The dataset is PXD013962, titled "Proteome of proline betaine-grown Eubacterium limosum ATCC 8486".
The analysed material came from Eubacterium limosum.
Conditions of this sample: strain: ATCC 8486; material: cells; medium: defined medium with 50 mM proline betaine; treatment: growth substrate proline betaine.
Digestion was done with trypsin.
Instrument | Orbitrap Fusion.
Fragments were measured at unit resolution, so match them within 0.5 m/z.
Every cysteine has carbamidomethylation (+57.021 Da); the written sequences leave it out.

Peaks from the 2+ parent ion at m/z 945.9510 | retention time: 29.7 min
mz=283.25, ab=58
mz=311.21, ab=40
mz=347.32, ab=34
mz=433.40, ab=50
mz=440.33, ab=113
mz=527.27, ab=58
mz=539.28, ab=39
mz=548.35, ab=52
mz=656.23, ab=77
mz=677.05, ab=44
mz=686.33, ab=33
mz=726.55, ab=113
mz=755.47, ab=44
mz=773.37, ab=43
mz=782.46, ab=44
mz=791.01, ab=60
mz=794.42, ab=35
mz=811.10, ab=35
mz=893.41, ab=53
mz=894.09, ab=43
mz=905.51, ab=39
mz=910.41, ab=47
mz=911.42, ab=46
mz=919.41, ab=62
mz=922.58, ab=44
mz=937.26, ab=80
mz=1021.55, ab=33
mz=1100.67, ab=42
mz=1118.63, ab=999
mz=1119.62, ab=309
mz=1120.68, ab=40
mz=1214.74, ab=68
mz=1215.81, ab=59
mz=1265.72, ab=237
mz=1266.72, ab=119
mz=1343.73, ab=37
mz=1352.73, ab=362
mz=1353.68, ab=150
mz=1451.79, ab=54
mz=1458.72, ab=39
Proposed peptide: FYEVSFPVQMDDGTKK
Confidence in the match: confident, 99%
Chemical formula: C86H127N19O27S | Monoisotopic mass: 1889.8870 Da | Error: +0.3 ppm | Bond coverage: 10 of 15 | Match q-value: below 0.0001 | Measured neutral mass: 1889.887 Da | Order not fixed by the main ion series: F1-Y2, M10-D11, G13-K16
Annotation:
mz=283.25, ab=58, annotation=a2
mz=311.21, ab=40, annotation=b2
mz=347.32, ab=34, annotation=n/a
mz=433.40, ab=50, annotation=y4
mz=440.33, ab=113, annotation=b3
mz=527.27, ab=58, annotation=n/a
mz=539.28, ab=39, annotation=b4
mz=548.35, ab=52, annotation=y5
mz=656.23, ab=77, annotation=n/a
mz=677.05, ab=44, annotation=y12++
mz=686.33, ab=33, annotation=n/a
mz=726.55, ab=113, annotation=y13++
mz=755.47, ab=44, annotation=b6-H2O
mz=773.37, ab=43, annotation=b6
mz=782.46, ab=44, annotation=n/a
mz=791.01, ab=60, annotation=y14++
mz=794.42, ab=35, annotation=y7
mz=811.10, ab=35, annotation=n/a
mz=893.41, ab=53, annotation=n/a
mz=894.09, ab=43, annotation=n/a
mz=905.51, ab=39, annotation=y8-NH3
mz=910.41, ab=47, annotation=n/a
mz=911.42, ab=46, annotation=n/a
mz=919.41, ab=62, annotation=n/a
mz=922.58, ab=44, annotation=y8
mz=937.26, ab=80, annotation=p-H2O++
mz=1021.55, ab=33, annotation=y9
mz=1100.67, ab=42, annotation=y10-H2O
mz=1118.63, ab=999, annotation=y10
mz=1119.62, ab=309, annotation=y10 isotope
mz=1120.68, ab=40, annotation=n/a
mz=1214.74, ab=68, annotation=n/a
mz=1215.81, ab=59, annotation=n/a
mz=1265.72, ab=237, annotation=y11
mz=1266.72, ab=119, annotation=y11 isotope
mz=1343.73, ab=37, annotation=b11
mz=1352.73, ab=362, annotation=y12
mz=1353.68, ab=150, annotation=y12 isotope
mz=1451.79, ab=54, annotation=y13
mz=1458.72, ab=39, annotation=b12